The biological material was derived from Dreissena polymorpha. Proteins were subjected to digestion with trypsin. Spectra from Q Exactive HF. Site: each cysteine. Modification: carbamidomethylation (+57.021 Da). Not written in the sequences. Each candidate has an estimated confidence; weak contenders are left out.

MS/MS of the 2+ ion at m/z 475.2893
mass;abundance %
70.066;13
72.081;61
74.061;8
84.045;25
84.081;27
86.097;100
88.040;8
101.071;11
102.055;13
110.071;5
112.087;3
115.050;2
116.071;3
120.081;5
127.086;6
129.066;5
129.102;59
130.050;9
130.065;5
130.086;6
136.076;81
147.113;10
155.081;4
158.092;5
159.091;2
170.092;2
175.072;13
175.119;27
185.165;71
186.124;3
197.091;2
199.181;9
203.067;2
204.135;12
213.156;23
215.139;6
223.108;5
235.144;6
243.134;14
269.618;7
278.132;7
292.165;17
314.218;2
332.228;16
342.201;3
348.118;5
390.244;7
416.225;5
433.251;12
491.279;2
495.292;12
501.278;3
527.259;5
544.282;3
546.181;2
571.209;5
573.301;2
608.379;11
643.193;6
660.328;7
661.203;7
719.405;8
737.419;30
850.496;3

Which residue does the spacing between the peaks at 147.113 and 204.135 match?
Peak-to-peak difference 57.022; matches glycine (G), residue mass 57.021.

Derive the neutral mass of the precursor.
948.564 Da, calculated as (m/z − 1.00728) × 2.

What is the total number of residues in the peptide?
8 residues in total.

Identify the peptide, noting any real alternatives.
VIELYKGK
Reliability: confident

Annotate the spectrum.
72.08 (imm V), 84.05 (imm E-H2O), 84.08 (imm K-NH3), 86.10 (imm L/I), 102.06 (imm E), 129.10 (y(1)-H2O), 130.09 (y(1)-NH3), 136.08 (imm Y), 147.11 (y(1)), 185.17 (a(2)), 186.12 (y(2)-H2O), 204.14 (y(2)), 213.16 (b(2)), 215.14 (int IE-CO), 243.13 (int IE), 292.17 (int YK), 314.22 (y(3)-H2O), 332.23 (y(3)), 342.20 (b(3)), 495.29 (y(4)), 608.38 (y(5)), 719.41 (y(6)-H2O), 737.42 (y(6)), 850.50 (y(7))